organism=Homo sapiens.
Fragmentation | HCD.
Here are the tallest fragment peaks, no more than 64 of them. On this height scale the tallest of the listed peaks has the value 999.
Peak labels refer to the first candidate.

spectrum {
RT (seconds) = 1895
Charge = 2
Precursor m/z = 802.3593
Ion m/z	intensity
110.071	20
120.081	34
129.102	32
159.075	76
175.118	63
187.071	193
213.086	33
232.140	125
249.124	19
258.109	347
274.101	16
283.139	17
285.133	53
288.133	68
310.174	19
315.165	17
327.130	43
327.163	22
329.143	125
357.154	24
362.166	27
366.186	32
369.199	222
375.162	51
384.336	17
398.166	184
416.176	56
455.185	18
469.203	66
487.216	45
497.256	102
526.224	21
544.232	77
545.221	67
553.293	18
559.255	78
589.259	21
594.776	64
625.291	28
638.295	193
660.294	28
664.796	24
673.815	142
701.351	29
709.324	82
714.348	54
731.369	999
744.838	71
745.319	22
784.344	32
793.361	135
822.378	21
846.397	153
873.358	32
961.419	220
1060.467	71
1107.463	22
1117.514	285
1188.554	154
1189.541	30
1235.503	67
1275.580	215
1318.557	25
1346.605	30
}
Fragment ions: 175.12 y1, 232.14 y2, 369.20 y3, 497.26 y4, 731.37 y6, 846.40 y7, 961.42 y8, 1117.51 y10, 559.26 y10^2+, 1188.55 y11, 594.78 y11^2+, 1275.58 y12, 638.30 y12^2+, 1346.61 y13, 673.82 y13^2+, 709.32 y14^2+, 744.84 y15^2+, 187.07 b2, 258.11 b3, 329.14 b4, 416.18 b5, 487.22 b6, 544.23 b7, 873.36 b10, 1107.46 b12, 714.35 y6-NH3, 664.80 y13-H2O^2+, 398.17 b5-H2O, 469.20 b6-H2O, 526.22 b7-H2O, 625.29 b8-H2O, 159.08 a2, 793.36 prec-H2O^2+, 213.09 internal DP, 315.17 internal SAGV, 110.07 imm H
Rank 1: DAAASAGVDDPHQHGR
Match probability: 90%
Mods: none
Molecular formula: C64H98N24O25
Theoretical neutral mass: 1602.7135 Da
Error: -5.9 ppm
Share of listed intensity explained: 84%
Measured neutral mass: 1602.704 Da